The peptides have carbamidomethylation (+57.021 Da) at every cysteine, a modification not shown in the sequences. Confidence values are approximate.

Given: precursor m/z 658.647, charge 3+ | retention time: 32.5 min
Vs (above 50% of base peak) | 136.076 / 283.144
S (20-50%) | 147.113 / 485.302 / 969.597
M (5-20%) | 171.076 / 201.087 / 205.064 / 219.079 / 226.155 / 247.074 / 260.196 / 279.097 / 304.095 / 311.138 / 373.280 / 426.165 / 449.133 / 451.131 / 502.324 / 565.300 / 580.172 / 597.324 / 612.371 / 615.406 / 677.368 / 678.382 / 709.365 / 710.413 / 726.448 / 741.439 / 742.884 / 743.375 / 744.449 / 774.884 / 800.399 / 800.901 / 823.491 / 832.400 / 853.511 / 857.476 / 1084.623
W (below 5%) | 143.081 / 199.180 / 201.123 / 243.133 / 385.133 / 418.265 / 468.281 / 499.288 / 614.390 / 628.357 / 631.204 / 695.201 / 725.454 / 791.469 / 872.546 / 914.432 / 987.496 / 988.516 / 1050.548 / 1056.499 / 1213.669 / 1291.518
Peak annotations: y1 +K at 147.113, y2 +L at 260.196, y3 +L at 373.280, y4 +E at 502.324, y5 +L at 615.406, y6 +E at 744.449, y7 +K at 872.546, y8 +P at 969.597, y8++ at 485.302, y9 +D at 1084.623, y10 +E at 1213.669, y12++ +GM[Oxidation] at 709.365, y13++ +M at 774.884, y14++ +D at 832.400, b2 +FY at 311.138, b3 +D at 426.165, y12-CH4SO++ at 677.368, y13-CH4SO++ at 742.884, y14-CH4SO++ at 800.399, a2 at 283.144, int. GM[Oxidation] at 205.064, int. DM-CO at 219.079, int. PK at 226.155, int. EL at 243.133, int. DM at 247.074, int. YD at 279.097, int. DMG at 304.095, int. GM[Oxidation]ED at 449.133, int. DMGM[Oxidation] at 451.131, int. PKEL at 468.281, int. PKELE at 597.324, immonium Y at 136.076, y14-CH4SO++ iso1 at 800.901
Candidate peptides: {"FYDMGM[Oxidation]EDPKELELLK": "95%"}
Monoisotopic mass: 1972.9162 Da; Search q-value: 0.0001; Source protein: Pyrophosphate--fructose 6-phosphate 1-phosphotransferase (pfp, L7VQ55); Protein's organism: Thermoclostridium stercorarium; Neutral mass: 1972.919 Da

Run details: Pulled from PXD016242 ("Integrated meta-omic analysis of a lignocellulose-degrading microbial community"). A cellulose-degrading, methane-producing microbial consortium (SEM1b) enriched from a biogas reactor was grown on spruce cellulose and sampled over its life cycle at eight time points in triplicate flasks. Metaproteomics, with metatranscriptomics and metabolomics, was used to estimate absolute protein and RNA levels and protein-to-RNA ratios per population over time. Recorded for this sample: organism: SEM1b microbial consortium (Ruminiclostridium thermocellum, Coprothermobacter proteolyticus, Methanothermobacter thermautotrophicus and others); material: cells from culture; medium: spruce cellulose medium; time: 13 h. Digestion protease: trypsin. Setup: Q Exactive, HCD.